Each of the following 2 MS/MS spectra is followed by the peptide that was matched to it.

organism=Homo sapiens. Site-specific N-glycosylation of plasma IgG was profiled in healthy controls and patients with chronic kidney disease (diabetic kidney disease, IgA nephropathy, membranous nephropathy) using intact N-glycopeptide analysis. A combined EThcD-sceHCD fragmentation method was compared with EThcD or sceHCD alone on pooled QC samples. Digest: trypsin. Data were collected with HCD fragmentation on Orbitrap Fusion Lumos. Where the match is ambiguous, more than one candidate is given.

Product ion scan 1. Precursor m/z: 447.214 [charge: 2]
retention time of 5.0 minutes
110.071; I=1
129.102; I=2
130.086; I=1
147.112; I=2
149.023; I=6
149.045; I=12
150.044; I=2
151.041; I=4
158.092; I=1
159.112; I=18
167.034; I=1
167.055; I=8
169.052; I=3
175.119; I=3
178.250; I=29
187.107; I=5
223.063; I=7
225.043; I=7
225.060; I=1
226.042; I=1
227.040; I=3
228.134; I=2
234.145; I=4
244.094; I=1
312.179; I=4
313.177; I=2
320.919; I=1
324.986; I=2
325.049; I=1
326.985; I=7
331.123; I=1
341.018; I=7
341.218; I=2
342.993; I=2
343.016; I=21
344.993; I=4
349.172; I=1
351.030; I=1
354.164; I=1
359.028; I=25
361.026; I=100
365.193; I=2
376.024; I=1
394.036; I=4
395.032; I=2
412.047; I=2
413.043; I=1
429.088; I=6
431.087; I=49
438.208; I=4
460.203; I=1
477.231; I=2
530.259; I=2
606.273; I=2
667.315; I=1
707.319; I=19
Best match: SVTEQDSK
Confidence: 0.90
Bond coverage: 6 of 7
Measured neutral mass: 892.413 Da
Annotation: 147.112 is y1, 234.145 is y2, 349.172 is y3, 477.231 is y4, 606.273 is y5, 707.319 is y6, 354.164 is y6++, 187.107 is b2, 129.102 is y1-H2O, 130.086 is y1-NH3, 460.203 is y4-NH3, 159.112 is a2, 438.208 is precursor-H2O++

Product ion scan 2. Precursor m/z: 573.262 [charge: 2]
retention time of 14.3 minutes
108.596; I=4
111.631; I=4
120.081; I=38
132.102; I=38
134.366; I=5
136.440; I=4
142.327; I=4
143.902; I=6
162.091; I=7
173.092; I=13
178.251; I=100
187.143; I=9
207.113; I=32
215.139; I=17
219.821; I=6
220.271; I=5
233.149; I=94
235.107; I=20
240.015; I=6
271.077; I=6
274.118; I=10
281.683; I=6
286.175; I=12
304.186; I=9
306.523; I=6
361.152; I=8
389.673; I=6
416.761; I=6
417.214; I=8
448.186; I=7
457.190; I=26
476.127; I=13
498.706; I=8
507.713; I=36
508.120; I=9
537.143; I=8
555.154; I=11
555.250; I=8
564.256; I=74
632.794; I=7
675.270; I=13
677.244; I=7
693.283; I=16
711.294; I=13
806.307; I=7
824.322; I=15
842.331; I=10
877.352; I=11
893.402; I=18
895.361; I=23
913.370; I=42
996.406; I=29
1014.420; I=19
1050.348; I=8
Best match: FSGSSSGTMATL
Confidence: 0.90
Bond coverage: 5 of 11
Taxon: Homo sapiens
Measured neutral mass: 1144.509 Da
Annotation: 132.102 is y1, 233.149 is y2, 304.186 is y3, 235.107 is b2, 711.294 is b8, 842.331 is b9, 913.370 is b10, 1014.420 is b11, 215.139 is y2-H2O, 286.175 is y3-H2O, 417.214 is y4-H2O, 893.402 is y10-H2O, 274.118 is b3-H2O, 361.152 is b4-H2O, 448.186 is b5-H2O, 693.283 is b8-H2O, 824.322 is b9-H2O, 895.361 is b10-H2O, 996.406 is b11-H2O, 207.113 is a2, 564.256 is precursor-H2O++, 173.092 is internal AT, 120.081 is imm(F)